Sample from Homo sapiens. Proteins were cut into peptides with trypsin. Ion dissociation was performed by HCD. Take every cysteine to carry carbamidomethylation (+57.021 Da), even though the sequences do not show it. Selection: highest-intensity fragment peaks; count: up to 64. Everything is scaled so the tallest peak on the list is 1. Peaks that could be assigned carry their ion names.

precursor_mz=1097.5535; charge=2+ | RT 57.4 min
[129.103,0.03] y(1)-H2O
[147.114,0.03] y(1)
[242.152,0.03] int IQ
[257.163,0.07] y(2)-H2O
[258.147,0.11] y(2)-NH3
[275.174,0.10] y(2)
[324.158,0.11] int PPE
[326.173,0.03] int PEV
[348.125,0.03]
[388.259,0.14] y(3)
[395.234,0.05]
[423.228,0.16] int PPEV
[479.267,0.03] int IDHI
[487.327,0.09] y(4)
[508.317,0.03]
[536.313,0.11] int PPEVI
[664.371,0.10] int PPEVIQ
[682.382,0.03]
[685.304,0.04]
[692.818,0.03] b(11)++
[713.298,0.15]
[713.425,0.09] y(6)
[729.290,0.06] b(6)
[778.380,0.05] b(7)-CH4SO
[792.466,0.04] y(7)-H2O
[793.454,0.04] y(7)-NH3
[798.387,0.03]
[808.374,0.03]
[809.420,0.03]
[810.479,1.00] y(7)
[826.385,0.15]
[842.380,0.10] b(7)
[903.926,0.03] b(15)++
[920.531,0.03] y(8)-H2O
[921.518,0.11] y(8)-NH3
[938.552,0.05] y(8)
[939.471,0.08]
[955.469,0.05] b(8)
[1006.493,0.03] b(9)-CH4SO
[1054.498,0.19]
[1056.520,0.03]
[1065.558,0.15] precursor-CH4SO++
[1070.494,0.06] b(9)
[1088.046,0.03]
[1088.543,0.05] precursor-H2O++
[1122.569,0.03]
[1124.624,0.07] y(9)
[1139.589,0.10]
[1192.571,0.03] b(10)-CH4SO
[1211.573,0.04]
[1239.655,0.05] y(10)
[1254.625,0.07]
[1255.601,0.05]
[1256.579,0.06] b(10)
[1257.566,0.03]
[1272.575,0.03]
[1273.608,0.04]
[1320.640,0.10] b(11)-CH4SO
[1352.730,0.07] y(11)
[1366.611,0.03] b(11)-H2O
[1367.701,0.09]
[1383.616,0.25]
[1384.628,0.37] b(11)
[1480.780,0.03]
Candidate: TM(ox)DIDHILDWQPPEVIQK [98%]
Chemical formula: C98H152N24O31S
Protein's organism: Homo sapiens
Observed mass: 2193.092 Da
Stretches of unproven order: T1-H6, P13-E14